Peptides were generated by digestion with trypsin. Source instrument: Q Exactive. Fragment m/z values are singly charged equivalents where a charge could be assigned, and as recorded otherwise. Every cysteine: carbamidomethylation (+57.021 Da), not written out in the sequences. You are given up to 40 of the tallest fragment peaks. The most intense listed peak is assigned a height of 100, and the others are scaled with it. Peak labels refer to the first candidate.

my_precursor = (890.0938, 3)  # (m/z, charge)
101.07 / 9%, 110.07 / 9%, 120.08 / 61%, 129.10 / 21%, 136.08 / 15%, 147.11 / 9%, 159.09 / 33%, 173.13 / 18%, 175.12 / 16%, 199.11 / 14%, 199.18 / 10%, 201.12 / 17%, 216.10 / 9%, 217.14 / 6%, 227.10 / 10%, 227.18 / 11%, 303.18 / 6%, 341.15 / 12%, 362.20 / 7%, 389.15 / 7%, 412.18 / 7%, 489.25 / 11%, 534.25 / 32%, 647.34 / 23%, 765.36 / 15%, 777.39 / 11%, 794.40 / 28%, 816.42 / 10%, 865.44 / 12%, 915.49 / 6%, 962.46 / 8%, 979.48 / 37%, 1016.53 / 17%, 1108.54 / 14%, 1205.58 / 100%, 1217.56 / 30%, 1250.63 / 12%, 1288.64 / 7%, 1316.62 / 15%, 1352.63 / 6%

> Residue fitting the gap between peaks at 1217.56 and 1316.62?
Between the peaks lies a gap of 99.06, matching valine (V), for which the residue mass is 99.07.

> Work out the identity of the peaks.
y1 +K at 147.11, y3 +QS at 362.20, y5 +GD at 534.25, y6 +L at 647.34, y7 +F at 794.40, y8 +A at 865.44, y9 +N at 979.48, y10 +E at 1108.54, y11 +P at 1205.58, y12 +F at 1352.63, b2 +IS at 201.12, b10 at 1217.56, b11 +V at 1316.62, y1-H2O at 129.10, y7-NH3 at 777.39, y9-NH3 at 962.46, a2 at 173.13, a11 at 1288.64, internal PE-CO at 199.11, internal SQ at 216.10, internal PE at 227.10, internal PEN at 341.15, internal SWD at 389.15, internal PENA at 412.18, imm Q at 101.07, imm F at 120.08, imm W at 159.09

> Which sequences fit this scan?
ISWDSQAWKDVFPENAFLGDQSK
ID confidence: 99%

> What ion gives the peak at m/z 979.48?
For m/z 979.48, the assignment is y9: the last 9 residues (NAFLGDQSK), charge 1+.